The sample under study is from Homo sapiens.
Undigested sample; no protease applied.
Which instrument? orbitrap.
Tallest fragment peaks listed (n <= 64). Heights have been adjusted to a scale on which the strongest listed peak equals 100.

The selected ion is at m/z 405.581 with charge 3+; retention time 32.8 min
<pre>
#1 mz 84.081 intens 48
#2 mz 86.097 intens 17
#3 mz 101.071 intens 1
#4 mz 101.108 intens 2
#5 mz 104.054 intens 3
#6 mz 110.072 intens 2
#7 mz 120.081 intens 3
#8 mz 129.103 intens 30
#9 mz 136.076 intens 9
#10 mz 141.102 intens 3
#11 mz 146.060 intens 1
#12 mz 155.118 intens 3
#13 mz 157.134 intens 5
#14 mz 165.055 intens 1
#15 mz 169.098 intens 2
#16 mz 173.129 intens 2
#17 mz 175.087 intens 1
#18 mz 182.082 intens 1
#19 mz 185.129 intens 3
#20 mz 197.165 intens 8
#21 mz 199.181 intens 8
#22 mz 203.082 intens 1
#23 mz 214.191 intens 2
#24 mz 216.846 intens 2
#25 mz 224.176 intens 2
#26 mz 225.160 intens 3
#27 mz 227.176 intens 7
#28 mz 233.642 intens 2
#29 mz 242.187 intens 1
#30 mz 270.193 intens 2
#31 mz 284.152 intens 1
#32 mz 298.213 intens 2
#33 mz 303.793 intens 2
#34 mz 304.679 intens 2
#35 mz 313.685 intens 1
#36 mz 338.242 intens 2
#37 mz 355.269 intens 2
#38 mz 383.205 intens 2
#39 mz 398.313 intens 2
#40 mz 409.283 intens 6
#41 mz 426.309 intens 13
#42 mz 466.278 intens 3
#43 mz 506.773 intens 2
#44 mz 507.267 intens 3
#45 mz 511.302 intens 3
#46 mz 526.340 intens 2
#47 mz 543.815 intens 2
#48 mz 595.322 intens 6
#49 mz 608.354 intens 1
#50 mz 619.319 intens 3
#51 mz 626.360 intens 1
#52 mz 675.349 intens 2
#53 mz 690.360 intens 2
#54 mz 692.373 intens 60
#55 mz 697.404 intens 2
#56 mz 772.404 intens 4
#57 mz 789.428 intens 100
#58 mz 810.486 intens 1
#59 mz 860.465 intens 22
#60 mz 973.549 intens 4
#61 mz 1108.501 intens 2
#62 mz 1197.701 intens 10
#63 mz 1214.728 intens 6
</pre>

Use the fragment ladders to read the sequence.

The precursor m/z of 405.581 at charge 3+ translates to a neutral mass of 1213.721 Da.

The y ladder begins at 19.018 (water plus a proton) and is read from the C-terminus:
y1 182.082: +163.064 = Y
y3 466.278: +284.196 = a gap that may be K + R (this step gives no order)
y4 595.322: +129.044 = E
y5 692.373: +97.051 = P
y6 789.428: +97.055 = P
y7 860.465: +71.037 = A
y8 973.549: +113.084 = L/I
MH+ - last y ion: 241.18 = a gap that may be K + L/I (this step gives no order)

b series, N-terminal end first, starting from the mass of a proton (1.007):
b2 242.187: +241.180 = a gap that may be K + L/I (this step gives no order)
b3 355.269: +113.082 = L/I
b4 426.309: +71.040 = A

So far the sequence reads <gap 241.180>LAPPE<gap 284.196>Y, with masses in place of the unread parts. Read L as L or I.

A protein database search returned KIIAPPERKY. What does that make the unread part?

KI accounts for the 241.180 gap (calc. 241.179).
RK accounts for the 284.196 gap (calc. 284.196).
Calculated mass 1213.718 Da; observed 1213.721 Da.

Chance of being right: 99%
Fragment annotation:
y6	789.428
y5	692.373
immonium K-NH3	84.081
y7	860.465
immonium L/I	86.097
b4	426.309
immonium Y	136.076
int(II-CO)	199.181
int(II)	227.176
prec	1214.728
y4	595.322
b4-NH3	409.283
int(IA-CO)	157.134
y8	973.549
y6-NH3	772.404
int(AP-CO)	141.102
y3	466.278
int(IA)	185.129
b2-NH3	225.160
int(PERK)	511.302
a4	398.313
b3-NH3	338.242
b3	355.269
y5-NH3	675.349
a2	214.191
b2-H2O	224.176
y3++	233.642
a1	101.108
int(PER)	383.205
y9++	543.815
int(AP)	169.098
int(IIA)	298.213
y1	182.082
int(PPERK)	608.354
b2	242.187